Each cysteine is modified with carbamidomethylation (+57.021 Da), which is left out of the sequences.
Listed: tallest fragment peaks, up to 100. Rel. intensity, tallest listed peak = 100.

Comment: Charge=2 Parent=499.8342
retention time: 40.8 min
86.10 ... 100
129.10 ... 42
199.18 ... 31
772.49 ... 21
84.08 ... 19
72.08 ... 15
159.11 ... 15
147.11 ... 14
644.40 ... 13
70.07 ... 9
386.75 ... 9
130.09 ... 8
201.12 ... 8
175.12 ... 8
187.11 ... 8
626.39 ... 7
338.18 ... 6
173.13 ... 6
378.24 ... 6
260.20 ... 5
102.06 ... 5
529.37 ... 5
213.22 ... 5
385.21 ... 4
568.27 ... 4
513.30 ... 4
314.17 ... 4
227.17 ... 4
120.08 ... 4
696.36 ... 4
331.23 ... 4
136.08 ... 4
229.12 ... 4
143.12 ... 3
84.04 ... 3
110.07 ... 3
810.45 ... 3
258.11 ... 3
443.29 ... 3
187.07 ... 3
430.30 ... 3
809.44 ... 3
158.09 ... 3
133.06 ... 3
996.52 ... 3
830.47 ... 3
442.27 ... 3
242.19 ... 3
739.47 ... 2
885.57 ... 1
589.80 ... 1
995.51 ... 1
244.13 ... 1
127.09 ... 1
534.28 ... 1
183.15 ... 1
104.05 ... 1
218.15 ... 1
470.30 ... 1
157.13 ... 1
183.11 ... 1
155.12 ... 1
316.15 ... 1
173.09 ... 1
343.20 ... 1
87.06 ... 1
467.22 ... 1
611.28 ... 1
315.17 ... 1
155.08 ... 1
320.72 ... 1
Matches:
  LIKDVVALK [firm, 99%]
Elemental formula: C47H87N11O12
Explained intensity: 69%
Cleavages seen: 8 of 8
Protein: Coronin (DPMN_178952, A0A9D4EDQ1)
Marked peaks: 72.08 immonium V, 84.08 immonium K-NH3, 86.10 immonium L/I, 129.10 y1-H2O, 130.09 y1-NH3, 147.11 y1, 199.18 a2, 227.17 b2, 242.19 y2-H2O, 244.13 int KD, 260.20 y2, 314.17 int DVV, 331.23 y3, 343.20 int KDV, 378.24 y7-NH3^2+, 385.21 int DVVA, 386.75 y7^2+, 430.30 y4, 442.27 int KDVV, 443.29 y8^2+, 470.30 b4, 529.37 y5, 626.39 y6-H2O, 644.40 y6, 739.47 b7, 772.49 y7, 885.57 y8
Likely co-fragmented peptide: ISVEAGEIKTEYR, 3+, precursor 498.93. Ions: 175.12 y1, 201.12 b2, 338.18 y2, 467.22 y3, 568.27 y4, 696.36 y5, 809.44 y6, 995.51 y8

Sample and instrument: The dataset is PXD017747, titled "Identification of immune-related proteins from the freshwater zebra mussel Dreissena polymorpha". Species of origin: Dreissena polymorpha. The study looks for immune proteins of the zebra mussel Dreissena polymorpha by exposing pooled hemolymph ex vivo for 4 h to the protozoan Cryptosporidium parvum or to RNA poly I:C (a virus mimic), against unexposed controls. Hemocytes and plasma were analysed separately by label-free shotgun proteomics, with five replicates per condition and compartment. The sample was digested using trypsin. Instrument = Q Exactive HF.